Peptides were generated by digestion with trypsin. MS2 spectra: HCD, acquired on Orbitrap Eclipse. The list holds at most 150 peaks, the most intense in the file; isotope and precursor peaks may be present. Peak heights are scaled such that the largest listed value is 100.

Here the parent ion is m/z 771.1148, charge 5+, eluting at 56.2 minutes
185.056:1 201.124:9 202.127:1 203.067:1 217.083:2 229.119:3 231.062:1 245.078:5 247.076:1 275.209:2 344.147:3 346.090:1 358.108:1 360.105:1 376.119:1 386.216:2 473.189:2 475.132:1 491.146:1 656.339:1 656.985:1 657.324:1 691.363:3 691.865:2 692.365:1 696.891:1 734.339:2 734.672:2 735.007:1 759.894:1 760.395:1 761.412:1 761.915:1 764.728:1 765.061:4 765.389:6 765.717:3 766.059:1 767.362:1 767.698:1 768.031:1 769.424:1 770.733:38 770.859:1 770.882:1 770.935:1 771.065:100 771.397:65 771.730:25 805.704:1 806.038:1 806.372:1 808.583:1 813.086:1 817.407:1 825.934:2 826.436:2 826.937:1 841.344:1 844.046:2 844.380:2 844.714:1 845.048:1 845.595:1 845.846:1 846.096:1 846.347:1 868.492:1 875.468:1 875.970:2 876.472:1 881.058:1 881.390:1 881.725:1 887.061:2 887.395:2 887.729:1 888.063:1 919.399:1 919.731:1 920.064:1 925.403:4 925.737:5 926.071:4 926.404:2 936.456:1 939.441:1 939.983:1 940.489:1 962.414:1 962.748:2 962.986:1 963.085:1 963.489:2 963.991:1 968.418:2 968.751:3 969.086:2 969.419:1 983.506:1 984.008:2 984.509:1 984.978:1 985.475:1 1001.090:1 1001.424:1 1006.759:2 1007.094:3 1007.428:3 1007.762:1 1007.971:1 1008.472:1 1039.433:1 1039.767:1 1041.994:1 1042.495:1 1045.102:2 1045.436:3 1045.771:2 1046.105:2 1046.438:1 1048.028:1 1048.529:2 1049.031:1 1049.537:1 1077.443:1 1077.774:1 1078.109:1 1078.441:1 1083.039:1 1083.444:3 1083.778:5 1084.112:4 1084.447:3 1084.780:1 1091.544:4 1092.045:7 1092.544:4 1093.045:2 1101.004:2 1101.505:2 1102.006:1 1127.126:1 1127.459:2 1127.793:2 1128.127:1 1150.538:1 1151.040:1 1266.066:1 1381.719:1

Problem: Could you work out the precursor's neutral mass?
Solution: 3850.538 Da. Working: subtract the proton mass 1.00728 from the m/z, then multiply by 5.

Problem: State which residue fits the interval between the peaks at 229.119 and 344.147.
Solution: The gap amounts to 115.028; the matching residue is aspartate (D) at residue mass 115.027.

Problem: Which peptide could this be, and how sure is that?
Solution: DLDEMDDDEDEDDVGEHEDDHPGMEVVLHEDKK
Reliability: 99%
Alternative assignments: nothing close

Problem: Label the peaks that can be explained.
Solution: 201.124 -> a2, 202.127 -> a2 M+1, 203.067 -> int(DD-28), 217.083 -> int(DE-28), 229.119 -> b2, 231.062 -> int(DD), 245.078 -> int(DE), 247.076 -> int(MD), 275.209 -> y2, 344.147 -> b3, 346.090 -> int(DDD), 358.108 -> int(DEM-18), 360.105 -> int(DDE), 376.119 -> int(DEM), 473.189 -> b4, 475.132 -> int(DDDE), 491.146 -> int(DEMD), 656.339 -> y5, 691.363 -> y12^2, 691.865 -> y12^2 M+1, 692.365 -> y12^2 M+2, 734.339 -> y19^3, 734.672 -> y19^3 M+1, 735.007 -> y19^3 M+2, 759.894 -> y13^2, 760.395 -> y13^2 M+1, 767.362 -> y20^3, 767.698 -> y20^3 M+1, 768.031 -> y20^3 M+2, 769.424 -> y6, 805.704 -> y21^3, 806.038 -> y21^3 M+1, 806.372 -> y21^3 M+2, 817.407 -> y14^2, 844.046 -> y22^3, 844.380 -> y22^3 M+1, 844.714 -> y22^3 M+2, 845.048 -> y22^3 M+3, 868.492 -> y7, 887.061 -> y23^3, 887.395 -> y23^3 M+1, 887.729 -> y23^3 M+2, 888.063 -> y23^3 M+3, 925.403 -> y24^3, 925.737 -> y24^3 M+1, 926.071 -> y24^3 M+2, 926.404 -> y24^3 M+3, 939.441 -> y16^2, 968.418 -> y25^3, 968.751 -> y25^3 M+1, 969.086 -> y25^3 M+2, 969.419 -> y25^3 M+3, 1006.759 -> y26^3, 1007.094 -> y26^3 M+1, 1007.428 -> y26^3 M+2, 1007.762 -> y26^3 M+3, 1007.971 -> y17^2, 1008.472 -> y17^2 M+1, 1045.102 -> y27^3, 1045.436 -> y27^3 M+1, 1045.771 -> y27^3 M+2, 1046.105 -> y27^3 M+3, 1083.444 -> y28^3, 1083.778 -> y28^3 M+1, 1084.112 -> y28^3 M+2, 1084.447 -> y28^3 M+3, 1101.004 -> y19^2, 1101.505 -> y19^2 M+1, 1102.006 -> y19^2 M+2, 1127.126 -> y29^3, 1127.459 -> y29^3 M+1, 1127.793 -> y29^3 M+2, 1128.127 -> y29^3 M+3, 1150.538 -> y20^2, 1151.040 -> y20^2 M+1, 1381.719 -> y12